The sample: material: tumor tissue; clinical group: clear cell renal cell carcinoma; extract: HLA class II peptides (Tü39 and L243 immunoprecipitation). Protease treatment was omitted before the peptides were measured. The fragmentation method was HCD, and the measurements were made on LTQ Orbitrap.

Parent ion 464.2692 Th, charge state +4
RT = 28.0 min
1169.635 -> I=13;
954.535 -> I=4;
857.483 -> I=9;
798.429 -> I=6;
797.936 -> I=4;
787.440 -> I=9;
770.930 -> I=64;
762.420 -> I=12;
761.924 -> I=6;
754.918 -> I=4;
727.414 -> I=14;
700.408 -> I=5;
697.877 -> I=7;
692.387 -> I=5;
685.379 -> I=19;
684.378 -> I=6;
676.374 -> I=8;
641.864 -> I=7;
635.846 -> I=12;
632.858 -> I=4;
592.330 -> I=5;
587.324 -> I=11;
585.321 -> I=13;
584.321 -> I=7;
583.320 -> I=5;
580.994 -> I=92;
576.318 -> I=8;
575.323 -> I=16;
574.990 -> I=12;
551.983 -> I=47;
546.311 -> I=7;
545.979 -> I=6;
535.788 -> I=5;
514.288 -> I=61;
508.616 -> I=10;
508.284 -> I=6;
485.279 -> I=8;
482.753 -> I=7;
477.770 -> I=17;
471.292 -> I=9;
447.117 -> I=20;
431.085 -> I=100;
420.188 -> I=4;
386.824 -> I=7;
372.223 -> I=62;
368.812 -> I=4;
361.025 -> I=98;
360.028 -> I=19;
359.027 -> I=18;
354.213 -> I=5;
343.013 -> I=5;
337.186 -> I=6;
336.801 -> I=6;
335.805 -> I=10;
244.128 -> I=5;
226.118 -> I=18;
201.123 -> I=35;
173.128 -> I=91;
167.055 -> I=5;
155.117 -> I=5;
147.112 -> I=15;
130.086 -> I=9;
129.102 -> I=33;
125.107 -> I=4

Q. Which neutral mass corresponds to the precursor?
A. The m/z less the proton mass (1.00728), all multiplied by 4, is 1853.048 Da.

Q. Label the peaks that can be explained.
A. y18(3+) (580.994), a2 (173.128), y16(2+) (770.930), y3 (372.223), y16(3+) (514.288), y17(3+) (551.983), b2 (201.123), y1-H2O (129.102), internal PQ (226.118), y10(2+) (477.770), y1 (147.112), y15(2+) (727.414), y16-NH3(2+) (762.420), y1-NH3 (130.086), y9 (857.483), y4 (471.292), y15(3+) (485.279), y16-H2O(2+) (761.924), b15(2+) (692.387), y3-H2O (354.213), y10 (954.535)

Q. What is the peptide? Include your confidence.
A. LSISGKRSAPGGGSKVPQK (prob. 99%)